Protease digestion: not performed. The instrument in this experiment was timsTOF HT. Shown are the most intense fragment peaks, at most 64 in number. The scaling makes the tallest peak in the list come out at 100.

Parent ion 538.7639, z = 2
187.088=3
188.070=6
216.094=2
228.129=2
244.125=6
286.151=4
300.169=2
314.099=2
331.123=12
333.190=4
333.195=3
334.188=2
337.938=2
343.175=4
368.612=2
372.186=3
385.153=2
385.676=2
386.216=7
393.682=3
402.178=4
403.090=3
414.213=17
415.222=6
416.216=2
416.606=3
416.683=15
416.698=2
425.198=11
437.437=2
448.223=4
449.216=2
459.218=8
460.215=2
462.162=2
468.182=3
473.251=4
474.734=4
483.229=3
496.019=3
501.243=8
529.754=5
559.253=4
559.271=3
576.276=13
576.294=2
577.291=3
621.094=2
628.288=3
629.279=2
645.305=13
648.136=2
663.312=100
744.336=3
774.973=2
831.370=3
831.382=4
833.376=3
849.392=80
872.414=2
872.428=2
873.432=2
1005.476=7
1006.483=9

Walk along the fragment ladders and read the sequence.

Precursor: m/z 538.7639; charge: 2+; neutral mass: 1075.513 Da.

Start at 19.018 (water plus a proton) and follow the y series from the C-terminus:
y2 333.190: +314.172 = a gap that may be K + W (this step gives no order)
y3 448.223: +115.033 = D
y4 576.276: +128.053 = Q
y5 663.312: +87.036 = S
y6 849.392: +186.080 = W
y(n) 1005.476: +156.084 = a gap that may be R, or G + V (this step gives no order)
Mass difference, last y ion to MH+: 71.04 = A

Series: b; read from: N-terminus; start: a proton (1.007):
b(n) 414.213: +413.206 = a gap, not read here
b(n) 501.243: +87.030 = S
b(n) 744.336: +243.093 = a gap that may be D + Q, or E + N, or G + W (this step gives no order)
b(n) 872.428: +128.092 = K
Final b -> MH+ less water: 186.08 = W

So far the sequence reads A[gap 156.084]WSQDKW, with masses in place of the unread parts.

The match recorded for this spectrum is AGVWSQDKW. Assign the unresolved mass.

156.084 Da is GV, whose residues add up to 156.090.
Whole peptide: calculated 1075.509 Da, measured 1075.513.

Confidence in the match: 99%
Identified fragments: 187.09 [y1-H2O], 331.12 [internal-SQD], 333.19 [y2], 343.18 [internal-GVW], 372.19 [internal-QDK], 386.22 [a4], 402.18 [internal-WSQ], 414.21 [b4], 416.68 [y6-NH3²⁺], 425.20 [y6²⁺], 448.22 [y3], 459.22 [internal-SQDK], 473.25 [a5], 474.73 [y7²⁺], 483.23 [b5-H2O], 501.24 [b5], 529.75 [precursor-H2O²⁺], 559.25 [y4-NH3], 576.28 [y4], 645.31 [y5-H2O], 663.31 [y5], 744.34 [b7], 831.38 [y6-H2O], 849.39 [y6], 872.43 [b8], 873.43 [b8+i], 1005.48 [y8]